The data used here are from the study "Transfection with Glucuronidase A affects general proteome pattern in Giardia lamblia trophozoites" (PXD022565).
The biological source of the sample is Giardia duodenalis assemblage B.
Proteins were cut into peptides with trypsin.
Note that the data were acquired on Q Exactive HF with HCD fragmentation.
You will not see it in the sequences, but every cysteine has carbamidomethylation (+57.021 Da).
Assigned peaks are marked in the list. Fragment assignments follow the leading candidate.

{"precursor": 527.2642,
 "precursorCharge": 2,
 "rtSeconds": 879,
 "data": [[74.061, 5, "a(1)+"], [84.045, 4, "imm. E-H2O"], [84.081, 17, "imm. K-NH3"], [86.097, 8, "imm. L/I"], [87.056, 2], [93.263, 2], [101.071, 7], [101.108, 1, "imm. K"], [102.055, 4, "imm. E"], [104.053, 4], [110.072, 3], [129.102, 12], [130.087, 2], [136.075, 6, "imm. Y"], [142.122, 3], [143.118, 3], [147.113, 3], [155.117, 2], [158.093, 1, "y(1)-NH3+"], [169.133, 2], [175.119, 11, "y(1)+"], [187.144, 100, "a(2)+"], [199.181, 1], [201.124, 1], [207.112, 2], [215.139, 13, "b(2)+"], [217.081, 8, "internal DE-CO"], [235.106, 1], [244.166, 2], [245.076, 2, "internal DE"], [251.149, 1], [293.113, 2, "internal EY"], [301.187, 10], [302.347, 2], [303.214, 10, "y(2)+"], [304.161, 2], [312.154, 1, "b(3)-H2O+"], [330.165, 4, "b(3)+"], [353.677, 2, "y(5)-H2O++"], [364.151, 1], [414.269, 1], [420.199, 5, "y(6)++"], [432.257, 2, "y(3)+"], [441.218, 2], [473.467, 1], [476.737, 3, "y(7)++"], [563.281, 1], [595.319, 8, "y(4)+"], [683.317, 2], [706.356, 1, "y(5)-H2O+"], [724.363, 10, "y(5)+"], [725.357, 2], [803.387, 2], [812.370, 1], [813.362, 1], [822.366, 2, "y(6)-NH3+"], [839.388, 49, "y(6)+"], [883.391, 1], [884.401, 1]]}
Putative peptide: TIDEYEKR
Certainty: almost certain, 99%
Other possibilities: none
Theoretical neutral mass: 1052.5138 Da
Precursor mass error: +0.0 ppm
Explained intensity: 77%
Cleavages seen: 7 of 7
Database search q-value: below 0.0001